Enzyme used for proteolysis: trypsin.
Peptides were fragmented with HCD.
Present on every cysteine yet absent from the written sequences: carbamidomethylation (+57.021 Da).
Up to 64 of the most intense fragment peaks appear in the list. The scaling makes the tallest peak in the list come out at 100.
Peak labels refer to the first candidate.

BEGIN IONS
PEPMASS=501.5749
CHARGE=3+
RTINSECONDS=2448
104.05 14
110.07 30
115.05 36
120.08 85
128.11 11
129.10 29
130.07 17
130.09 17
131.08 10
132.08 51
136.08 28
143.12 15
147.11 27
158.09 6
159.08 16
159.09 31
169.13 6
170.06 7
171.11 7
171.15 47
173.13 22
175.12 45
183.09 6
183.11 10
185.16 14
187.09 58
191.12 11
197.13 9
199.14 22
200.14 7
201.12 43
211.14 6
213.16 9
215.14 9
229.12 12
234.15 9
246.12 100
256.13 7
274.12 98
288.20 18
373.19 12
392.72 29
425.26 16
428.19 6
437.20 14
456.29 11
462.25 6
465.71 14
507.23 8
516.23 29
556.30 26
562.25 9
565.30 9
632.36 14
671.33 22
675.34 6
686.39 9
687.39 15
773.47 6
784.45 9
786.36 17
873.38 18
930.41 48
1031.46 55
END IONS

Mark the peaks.
175.12 [y1+]; 288.20 [y2+]; 425.26 [y3+]; 556.30 [y4+]; 671.33 [y5+]; 786.36 [y6+]; 873.38 [y7+]; 437.20 [y7++]; 930.41 [y8+]; 465.71 [y8++]; 1031.46 [y9+]; 516.23 [y9++]; 274.12 [b2+]; 373.19 [b3+]; 158.09 [y1-NH3+]; 428.19 [y7-H2O++]; 507.23 [y9-H2O++]; 246.12 [a2+]; 131.08 [int. TG-CO]; 159.08 [int. TG]; 171.15 [int. VV-CO]; 173.13 [int. VT-CO]; 183.11 [int. VT-H2O]; 199.14 [int. VV]; 201.12 [int. VT]; 104.05 [imm(M)]; 110.07 [imm(H)]; 159.09 [imm(W)]

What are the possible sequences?
* SWVVTGSDDMHIR	secure